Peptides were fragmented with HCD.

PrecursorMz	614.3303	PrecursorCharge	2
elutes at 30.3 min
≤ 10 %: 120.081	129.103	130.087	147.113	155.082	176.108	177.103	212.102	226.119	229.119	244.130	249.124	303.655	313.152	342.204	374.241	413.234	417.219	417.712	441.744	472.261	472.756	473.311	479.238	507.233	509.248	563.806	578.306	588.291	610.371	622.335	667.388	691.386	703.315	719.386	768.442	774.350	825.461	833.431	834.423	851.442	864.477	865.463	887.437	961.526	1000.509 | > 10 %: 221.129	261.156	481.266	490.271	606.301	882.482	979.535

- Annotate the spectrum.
  147.113 y1+ +K; 261.156 y2+ +N; 374.241 y3+ +I; 473.311 y4+ +V; 610.371 y5+ +H; 667.388 y6+ +G; 768.442 y7+ +T; 825.461 y8+ +G; 413.234 y8++; 882.482 y9+ +G; 441.744 y9++; 979.535 y10+ +P; 490.271 y10++; 563.806 y11++ +F; 249.124 b2+ +TF; 129.103 y1-H2O+; 130.087 y1-NH3+; 244.130 y2-NH3+; 864.477 y9-H2O+; 865.463 y9-NH3+; 961.526 y10-H2O+; 481.266 y10-H2O++; 221.129 a2+; 155.082 PG internal; 212.102 PGG internal; 313.152 PGGT internal; 507.233 PGGTGH internal; 120.081 immonium F

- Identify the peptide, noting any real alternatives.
  TFPGGTGHVINK - secure

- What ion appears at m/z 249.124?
  Peak m/z 249.124 -> b2+: the first 2 residues (TF), charge 1+.

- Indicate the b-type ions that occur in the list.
  b2.